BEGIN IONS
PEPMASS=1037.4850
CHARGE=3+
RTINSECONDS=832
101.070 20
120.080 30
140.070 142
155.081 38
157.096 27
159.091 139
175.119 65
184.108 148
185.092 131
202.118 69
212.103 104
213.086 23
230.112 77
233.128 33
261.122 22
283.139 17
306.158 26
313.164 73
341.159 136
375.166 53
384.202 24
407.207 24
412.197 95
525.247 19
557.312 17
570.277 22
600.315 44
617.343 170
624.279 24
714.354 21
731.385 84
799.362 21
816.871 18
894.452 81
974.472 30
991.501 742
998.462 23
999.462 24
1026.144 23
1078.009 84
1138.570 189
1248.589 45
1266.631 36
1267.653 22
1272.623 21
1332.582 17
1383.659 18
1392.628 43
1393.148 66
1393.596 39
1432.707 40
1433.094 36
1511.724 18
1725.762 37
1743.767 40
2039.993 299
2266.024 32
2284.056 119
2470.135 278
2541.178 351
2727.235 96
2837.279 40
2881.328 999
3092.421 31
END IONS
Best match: QTPGWAWEDRPSSTGSTQFPYNPLTMR
Confidence: firm
Formula: C138H200N38O43S | Calculated monoisotopic mass: 3109.4352 Da | Precursor error: -0.7 ppm
What each peak is: {"a1": 101.070, "Imm-F": 120.080, "internal PG": 155.081, "internal PS-CO": 157.096, "Imm-W": 159.091, "y1": 175.119, "internal PS": 185.092, "a2": 202.118, "b2-H2O": 212.103, "b2-NH3": 213.086, "b2": 230.112, "internal PY-CO": 233.128, "internal PY": 261.122, "y2": 306.158, "internal PGW": 341.159, "internal PYN": 375.166, "y3": 407.207, "internal PGWA": 412.197, "y5-NH3": 600.315, "y5": 617.343, "b6-NH3": 624.279, "y6-NH3": 714.354, "y6": 731.385, "y7": 894.452, "y8-NH3": 974.472, "y8": 991.501, "y19^2": 1078.009, "y9": 1138.570, "y10": 1266.631, "y13": 1511.724, "b16-H2O": 1725.762, "b16": 1743.767, "y18": 2039.993, "y20": 2284.056, "y21": 2470.135, "y22": 2541.178, "y23": 2727.235, "y25": 2881.328}

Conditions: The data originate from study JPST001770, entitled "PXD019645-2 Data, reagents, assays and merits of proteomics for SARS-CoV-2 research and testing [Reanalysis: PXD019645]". Protease: trypsin. Mass spectrometer used: Orbitrap Fusion Lumos.